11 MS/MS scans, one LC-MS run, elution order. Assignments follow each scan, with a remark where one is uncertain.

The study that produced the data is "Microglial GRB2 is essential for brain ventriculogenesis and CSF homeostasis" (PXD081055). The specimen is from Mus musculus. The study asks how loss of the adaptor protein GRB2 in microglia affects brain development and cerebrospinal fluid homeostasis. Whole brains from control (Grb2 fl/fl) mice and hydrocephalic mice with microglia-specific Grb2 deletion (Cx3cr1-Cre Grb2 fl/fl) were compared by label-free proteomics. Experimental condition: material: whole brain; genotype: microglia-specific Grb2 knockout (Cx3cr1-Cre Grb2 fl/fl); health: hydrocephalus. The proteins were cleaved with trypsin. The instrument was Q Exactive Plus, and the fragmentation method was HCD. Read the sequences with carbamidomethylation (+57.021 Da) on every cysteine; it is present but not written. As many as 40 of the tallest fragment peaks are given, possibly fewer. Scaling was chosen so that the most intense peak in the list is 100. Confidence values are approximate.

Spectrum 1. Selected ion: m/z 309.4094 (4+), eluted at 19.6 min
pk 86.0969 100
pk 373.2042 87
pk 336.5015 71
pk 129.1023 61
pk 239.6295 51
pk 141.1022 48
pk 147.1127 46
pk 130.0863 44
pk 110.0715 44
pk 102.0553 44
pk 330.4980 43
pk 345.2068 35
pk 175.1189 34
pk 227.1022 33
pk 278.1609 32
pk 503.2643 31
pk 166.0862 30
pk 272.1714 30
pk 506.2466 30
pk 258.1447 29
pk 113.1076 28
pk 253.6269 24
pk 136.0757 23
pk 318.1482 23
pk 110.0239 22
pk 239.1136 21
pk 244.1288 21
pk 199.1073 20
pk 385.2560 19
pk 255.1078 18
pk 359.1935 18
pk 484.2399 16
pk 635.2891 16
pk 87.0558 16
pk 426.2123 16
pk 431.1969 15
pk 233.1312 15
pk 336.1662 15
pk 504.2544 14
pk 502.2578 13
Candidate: NLDRPHEPEK [probable]
Modified residues: none
Error: -1.4 ppm
Residues the ladder does not order: N1-L2, D3-H6, P8-E9
Fragment assignments: 86.0969 (imm(L/I)), 373.2042 (y3), 336.5015 (y8^3+), 129.1023 (y1-H2O), 147.1127 (y1), 130.0863 (y1-NH3), 110.0715 (imm(H)), 102.0553 (imm(E)), 506.2466 (int DRPH), 258.1447 (y2-H2O), 484.2399 (y4-H2O), 87.0558 (a1), 504.2544 (y8^2+), 502.2578 (y4)

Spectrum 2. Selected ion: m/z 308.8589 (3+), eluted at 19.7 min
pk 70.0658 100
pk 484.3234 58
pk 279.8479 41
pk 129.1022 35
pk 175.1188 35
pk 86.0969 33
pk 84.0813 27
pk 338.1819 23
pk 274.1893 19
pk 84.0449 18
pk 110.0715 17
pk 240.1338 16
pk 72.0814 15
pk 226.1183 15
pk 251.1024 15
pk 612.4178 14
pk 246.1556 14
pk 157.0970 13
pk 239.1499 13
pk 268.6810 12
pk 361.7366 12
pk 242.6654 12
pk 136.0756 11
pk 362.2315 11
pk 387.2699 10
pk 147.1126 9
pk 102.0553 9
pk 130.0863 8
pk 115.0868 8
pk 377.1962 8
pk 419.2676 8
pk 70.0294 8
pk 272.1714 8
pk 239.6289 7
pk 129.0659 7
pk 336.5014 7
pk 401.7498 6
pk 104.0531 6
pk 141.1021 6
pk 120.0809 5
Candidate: SPQKPIVR [secure]
Modified residues: none
Error: -0.4 ppm
Residues the ladder does not order: P2-Q3
Fragment assignments: 70.0658 (imm(P)), 484.3234 (y4), 279.8479 (y7^3+), 175.1188 (y1), 86.0969 (imm(L/I)), 84.0813 (imm(K-NH3)), 274.1893 (y2), 84.0449 (imm(Q-NH3)), 72.0814 (imm(V)), 226.1183 (int PQ), 612.4178 (y5), 157.0970 (a2), 242.6654 (y4^2+), 362.2315 (y6-NH3^2+), 387.2699 (y3), 419.2676 (y7^2+)

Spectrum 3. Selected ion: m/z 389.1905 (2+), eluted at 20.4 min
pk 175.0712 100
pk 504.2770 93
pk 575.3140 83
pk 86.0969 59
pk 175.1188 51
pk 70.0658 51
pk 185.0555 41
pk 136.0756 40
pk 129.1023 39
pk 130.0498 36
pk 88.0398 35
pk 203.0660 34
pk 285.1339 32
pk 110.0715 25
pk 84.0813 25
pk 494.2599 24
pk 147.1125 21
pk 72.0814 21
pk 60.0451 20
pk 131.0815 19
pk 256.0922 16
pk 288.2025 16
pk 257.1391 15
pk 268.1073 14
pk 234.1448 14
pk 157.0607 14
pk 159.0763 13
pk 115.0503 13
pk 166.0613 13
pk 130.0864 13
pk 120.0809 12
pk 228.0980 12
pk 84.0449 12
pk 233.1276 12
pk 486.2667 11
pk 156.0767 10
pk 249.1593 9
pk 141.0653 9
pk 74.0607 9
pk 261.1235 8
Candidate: DSADTLR [probable]
Modified residues: none
Error: +0.0 ppm
Residues the ladder does not order: D1-S2, D4-T5
Fragment assignments: 175.0712 (a2), 504.2770 (y4), 575.3140 (y5), 86.0969 (imm(L/I)), 175.1188 (y1), 185.0555 (b2-H2O), 88.0398 (a1), 203.0660 (b2), 60.0451 (imm(S)), 131.0815 (int SA-CO), 256.0922 (b3-H2O), 288.2025 (y2), 159.0763 (int SA), 486.2667 (y4-H2O), 141.0653 (int SA-H2O), 74.0607 (imm(T))

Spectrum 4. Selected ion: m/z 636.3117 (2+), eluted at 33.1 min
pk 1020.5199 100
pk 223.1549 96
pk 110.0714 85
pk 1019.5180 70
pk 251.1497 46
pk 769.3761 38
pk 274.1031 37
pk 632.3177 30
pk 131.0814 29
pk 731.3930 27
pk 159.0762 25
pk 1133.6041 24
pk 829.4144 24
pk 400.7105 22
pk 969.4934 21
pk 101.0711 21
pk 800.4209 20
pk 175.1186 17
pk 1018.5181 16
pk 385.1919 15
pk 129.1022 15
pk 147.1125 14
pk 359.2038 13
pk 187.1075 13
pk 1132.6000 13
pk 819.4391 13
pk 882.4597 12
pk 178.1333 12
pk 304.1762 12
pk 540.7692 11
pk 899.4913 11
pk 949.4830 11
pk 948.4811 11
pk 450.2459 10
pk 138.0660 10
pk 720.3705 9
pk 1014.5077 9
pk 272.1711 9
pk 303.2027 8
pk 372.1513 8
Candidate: SSQSLHCLSPR [secure]
Modified residues: only the fixed ones
Error: +0.0 ppm
Residues the ladder does not order: S1-Q3, C7-L8
Fragment assignments: 110.0714 (imm(H)), 769.3761 (y6), 632.3177 (y5), 969.4934 (y8), 101.0711 (imm(Q)), 175.1186 (y1), 385.1919 (y6^2+), 359.2038 (y3), 882.4597 (y7), 540.7692 (y9-NH3^2+), 272.1711 (y2), 372.1513 (b4-H2O)

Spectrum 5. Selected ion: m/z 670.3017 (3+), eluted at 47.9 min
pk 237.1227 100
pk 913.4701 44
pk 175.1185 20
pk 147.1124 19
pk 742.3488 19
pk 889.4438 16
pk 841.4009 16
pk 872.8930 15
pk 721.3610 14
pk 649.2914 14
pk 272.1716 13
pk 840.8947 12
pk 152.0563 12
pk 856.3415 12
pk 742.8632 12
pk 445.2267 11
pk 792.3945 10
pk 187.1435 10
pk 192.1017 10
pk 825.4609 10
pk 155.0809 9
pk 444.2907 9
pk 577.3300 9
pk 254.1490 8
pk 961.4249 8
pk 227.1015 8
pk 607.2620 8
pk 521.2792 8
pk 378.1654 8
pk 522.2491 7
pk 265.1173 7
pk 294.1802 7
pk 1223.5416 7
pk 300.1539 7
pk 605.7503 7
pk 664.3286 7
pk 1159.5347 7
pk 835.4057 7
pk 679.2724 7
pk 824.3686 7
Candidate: TYPGVMHSSCPQEM(+15.99)AAVK [probable]
Modified residues: oxidation on M14
Error: -1.0 ppm
Residues the ladder does not order: T1-Y2, G4-M6, S8-C10, E13-V17
Fragment assignments: 237.1227 (a2), 147.1124 (y1), 889.4438 (y8), 841.4009 (y16-CH4SO^2+ iso1), 872.8930 (y16^2+), 649.2914 (b6), 840.8947 (y16-CH4SO^2+), 445.2267 (y8^2+), 792.3945 (y7), 254.1490 (int PGV), 522.2491 (int PGVMH), 265.1173 (b2), 1223.5416 (y11), 664.3286 (y6), 1159.5347 (y11-CH4SO), 824.3686 (y15^2+)

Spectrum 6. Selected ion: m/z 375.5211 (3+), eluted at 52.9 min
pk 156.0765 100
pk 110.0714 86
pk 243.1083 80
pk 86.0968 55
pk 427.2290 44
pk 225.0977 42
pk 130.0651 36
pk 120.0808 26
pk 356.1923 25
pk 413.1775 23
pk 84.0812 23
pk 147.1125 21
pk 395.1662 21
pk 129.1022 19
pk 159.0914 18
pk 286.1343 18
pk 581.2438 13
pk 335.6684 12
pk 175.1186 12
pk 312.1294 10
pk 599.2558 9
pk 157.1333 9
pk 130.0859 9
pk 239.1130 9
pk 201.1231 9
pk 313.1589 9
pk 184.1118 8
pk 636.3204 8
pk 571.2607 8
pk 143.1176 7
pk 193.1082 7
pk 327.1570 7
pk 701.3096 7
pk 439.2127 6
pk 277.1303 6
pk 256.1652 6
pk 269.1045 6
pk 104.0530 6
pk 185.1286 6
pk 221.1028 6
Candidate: QINANFDFR [uncertain] / KDESEEFLK [outside chance]
The evidence is split between these peptides.
Fragment assignments, taking the likeliest candidate: 86.0968 (imm(L/I)), 427.2290 (b4), 120.0808 (imm(F)), 356.1923 (b3), 175.1186 (y1)

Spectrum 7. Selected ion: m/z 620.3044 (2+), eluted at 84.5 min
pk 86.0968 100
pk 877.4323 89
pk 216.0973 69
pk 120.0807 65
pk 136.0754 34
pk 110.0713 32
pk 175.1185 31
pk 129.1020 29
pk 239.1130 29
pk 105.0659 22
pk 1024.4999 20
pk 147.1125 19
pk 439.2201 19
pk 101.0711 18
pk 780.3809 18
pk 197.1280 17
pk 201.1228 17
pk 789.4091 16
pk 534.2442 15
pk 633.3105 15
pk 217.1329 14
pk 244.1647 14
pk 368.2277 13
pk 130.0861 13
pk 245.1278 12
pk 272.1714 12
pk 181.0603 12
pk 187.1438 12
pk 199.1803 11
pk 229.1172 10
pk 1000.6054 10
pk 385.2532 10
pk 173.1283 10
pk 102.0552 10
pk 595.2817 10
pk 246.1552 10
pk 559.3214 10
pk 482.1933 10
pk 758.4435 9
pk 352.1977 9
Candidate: SQFPFVCQAR [probable]
Modified residues: only the fixed ones
Error: +6.1 ppm
Residues the ladder does not order: S1-Q2, C7-Q8
Fragment assignments: 877.4323 (y7), 216.0973 (b2), 120.0807 (imm(F)), 175.1185 (y1), 1024.4999 (y8), 439.2201 (y7^2+), 101.0711 (imm(Q)), 780.3809 (y6), 534.2442 (y4), 633.3105 (y5), 246.1552 (y2)

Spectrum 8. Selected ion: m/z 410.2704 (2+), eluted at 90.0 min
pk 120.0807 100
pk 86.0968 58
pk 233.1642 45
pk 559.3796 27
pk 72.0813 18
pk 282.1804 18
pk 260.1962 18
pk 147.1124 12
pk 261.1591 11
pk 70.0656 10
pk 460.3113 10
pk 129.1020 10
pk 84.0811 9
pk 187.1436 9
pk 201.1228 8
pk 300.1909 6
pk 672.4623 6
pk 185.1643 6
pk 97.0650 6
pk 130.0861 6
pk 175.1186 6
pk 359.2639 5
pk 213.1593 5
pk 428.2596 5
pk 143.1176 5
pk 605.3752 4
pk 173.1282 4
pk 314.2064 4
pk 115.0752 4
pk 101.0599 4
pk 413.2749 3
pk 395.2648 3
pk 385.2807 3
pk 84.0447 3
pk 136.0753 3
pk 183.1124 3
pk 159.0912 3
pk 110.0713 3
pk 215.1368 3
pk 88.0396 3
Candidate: FLVTVIK [secure]
Modified residues: none
Error: -0.4 ppm
Residues the ladder does not order: none
Fragment assignments: 120.0807 (imm(F)), 86.0968 (imm(L/I)), 233.1642 (a2), 559.3796 (y5), 72.0813 (imm(V)), 282.1804 (int VTV-H2O), 260.1962 (y2), 147.1124 (y1), 261.1591 (b2), 460.3113 (y4), 129.1020 (y1-H2O), 84.0811 (imm(K-NH3)), 201.1228 (int VT), 300.1909 (int VTV), 672.4623 (y6), 185.1643 (int LV-CO), 130.0861 (y1-NH3), 359.2639 (y3), 213.1593 (int LV), 173.1282 (int VT-CO), 314.2064 (int LVT), 413.2749 (int LVTV), 183.1124 (int VT-H2O)

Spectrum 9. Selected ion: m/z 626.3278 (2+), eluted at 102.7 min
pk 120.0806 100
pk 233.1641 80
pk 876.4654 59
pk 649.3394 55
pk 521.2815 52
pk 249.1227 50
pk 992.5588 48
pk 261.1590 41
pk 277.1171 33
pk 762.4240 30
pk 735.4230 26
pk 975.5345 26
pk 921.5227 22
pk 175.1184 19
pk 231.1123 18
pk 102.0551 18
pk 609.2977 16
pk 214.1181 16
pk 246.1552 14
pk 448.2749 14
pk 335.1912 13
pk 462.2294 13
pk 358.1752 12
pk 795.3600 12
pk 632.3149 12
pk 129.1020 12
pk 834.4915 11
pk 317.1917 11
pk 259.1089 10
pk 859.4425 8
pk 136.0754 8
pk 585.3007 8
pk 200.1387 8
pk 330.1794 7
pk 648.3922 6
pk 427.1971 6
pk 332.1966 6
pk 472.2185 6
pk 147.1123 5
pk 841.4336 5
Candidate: EFVNLQGFAAR [secure]
Modified residues: none
Error: +0.2 ppm
Residues the ladder does not order: E1-F2, G7-F8
Fragment assignments: 120.0806 (imm(F)), 876.4654 (y8), 649.3394 (y6), 521.2815 (y5), 249.1227 (a2), 277.1171 (b2), 762.4240 (y7), 975.5345 (y9), 175.1184 (y1), 102.0551 (a1), 214.1181 (int VN), 246.1552 (y2), 358.1752 (b3-H2O), 632.3149 (y6-NH3), 317.1917 (y3), 259.1089 (b2-H2O), 859.4425 (y8-NH3), 585.3007 (b5-H2O), 472.2185 (b4-H2O)
Likely co-fragmented peptide: FLASVSTVLTSK/2 at m/z 626.86, with 147.1123 (y1), 261.1590 (b2), 332.1966 (b3), 335.1912 (y3), 448.2749 (y4), 648.3922 (y6), 735.4230 (y7), 834.4915 (y8), 921.5227 (y9), 992.5588 (y10)

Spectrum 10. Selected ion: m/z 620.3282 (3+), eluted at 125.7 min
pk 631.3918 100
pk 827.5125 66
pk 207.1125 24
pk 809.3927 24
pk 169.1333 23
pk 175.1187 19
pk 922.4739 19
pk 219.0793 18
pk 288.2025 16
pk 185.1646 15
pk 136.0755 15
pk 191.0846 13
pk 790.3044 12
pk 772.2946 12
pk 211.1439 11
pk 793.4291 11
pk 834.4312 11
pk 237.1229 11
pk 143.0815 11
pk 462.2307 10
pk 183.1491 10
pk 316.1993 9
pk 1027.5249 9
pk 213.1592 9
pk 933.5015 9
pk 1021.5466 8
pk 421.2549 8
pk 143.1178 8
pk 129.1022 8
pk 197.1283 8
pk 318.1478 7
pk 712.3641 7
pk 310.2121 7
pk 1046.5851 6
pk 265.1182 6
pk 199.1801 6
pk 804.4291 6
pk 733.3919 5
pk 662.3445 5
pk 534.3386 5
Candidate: SFQEALHLVTATVGTER [probable]
Modified residues: none
Error: +2.3 ppm
Residues the ladder does not order: S1-H7, T10-A11, T12-V13, G14-E16
Fragment assignments: 207.1125 (a2), 175.1187 (y1), 834.4312 (y8), 462.2307 (y4), 933.5015 (y9), 1046.5851 (y10), 804.4291 (y15-NH3^2+), 662.3445 (y6)
Likely co-fragmented peptide: SMVLGYWDIR/2 at m/z 620.31, with 219.0793 (b2), 288.2025 (y2), 318.1478 (b3), 809.3927 (y6), 922.4739 (y7), 1021.5466 (y8)

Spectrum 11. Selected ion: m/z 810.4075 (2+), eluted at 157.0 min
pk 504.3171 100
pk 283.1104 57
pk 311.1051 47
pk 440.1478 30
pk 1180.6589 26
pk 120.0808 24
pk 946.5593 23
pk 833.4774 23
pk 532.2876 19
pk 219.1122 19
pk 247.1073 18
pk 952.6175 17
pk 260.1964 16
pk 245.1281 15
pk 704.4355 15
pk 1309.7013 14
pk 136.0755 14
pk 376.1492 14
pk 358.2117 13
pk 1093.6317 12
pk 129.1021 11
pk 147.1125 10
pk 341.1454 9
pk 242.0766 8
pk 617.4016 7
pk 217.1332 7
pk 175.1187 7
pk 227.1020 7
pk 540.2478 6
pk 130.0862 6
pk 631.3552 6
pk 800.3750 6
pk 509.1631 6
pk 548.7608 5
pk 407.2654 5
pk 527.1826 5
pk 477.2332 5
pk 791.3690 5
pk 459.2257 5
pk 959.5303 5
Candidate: M(+15.99)YESFIESLPFLK [secure]
Modified residues: oxidation on M1
Error: +3.2 ppm
Residues the ladder does not order: M1-Y2
Fragment assignments: 504.3171 (y4), 283.1104 (a2), 311.1051 (b2), 440.1478 (b3), 1180.6589 (y10), 120.0808 (imm(F)), 946.5593 (y8), 833.4774 (y7), 247.1073 (b2-CH4SO), 260.1964 (y2), 245.1281 (int PF), 704.4355 (y6), 1309.7013 (y11), 136.0755 (imm(Y)), 376.1492 (b3-CH4SO), 358.2117 (int LPF), 1093.6317 (y9), 129.1021 (y1-H2O), 147.1125 (y1), 617.4016 (y5), 217.1332 (int PF-CO), 130.0862 (y1-NH3), 407.2654 (y3), 527.1826 (b4), 477.2332 (int ESFI)